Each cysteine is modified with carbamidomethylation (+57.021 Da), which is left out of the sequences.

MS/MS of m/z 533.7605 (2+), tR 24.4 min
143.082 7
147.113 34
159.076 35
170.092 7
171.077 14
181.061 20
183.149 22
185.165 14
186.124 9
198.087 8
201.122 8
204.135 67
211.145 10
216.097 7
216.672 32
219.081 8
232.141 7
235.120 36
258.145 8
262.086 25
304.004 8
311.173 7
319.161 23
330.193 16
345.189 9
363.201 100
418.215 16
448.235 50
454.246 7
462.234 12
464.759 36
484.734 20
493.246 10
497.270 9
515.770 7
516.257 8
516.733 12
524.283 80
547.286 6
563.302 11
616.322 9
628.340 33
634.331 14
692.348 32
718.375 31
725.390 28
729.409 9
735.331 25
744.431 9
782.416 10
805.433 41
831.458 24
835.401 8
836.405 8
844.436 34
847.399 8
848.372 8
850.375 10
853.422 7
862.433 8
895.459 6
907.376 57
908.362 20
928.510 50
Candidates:
1) NM[+15.9949]LEETSVK | probable
Modifications: oxidation on M2
Chemical formula: C43H75N11O18S
Calculated monoisotopic mass: 1065.5012 Da
Mass error: +4.9 ppm
Explained intensity: 12%
Protein's organism: Bos taurus
Observed mass: 1065.506 Da
Order taken from the database: N1-M2, E5-V8
Fragment assignments:
147.113	y1
198.087	b2-CH4SO
262.086	b2
311.173	b3-CH4SO
563.302	y5
692.348	y6
805.433	y7
Probably co-isolated: HPITNAIDGK (2+, m/z 533.29): y2 204.135, b2 235.120, y3 319.161, b6 634.331, y7 718.375, y8 831.458, y9 928.510

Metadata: The sample was sourced from Bos taurus. Conditions of this sample: material: testes parenchyma. The digesting enzyme was trypsin. Instrument and fragmentation method: Q Exactive, HCD.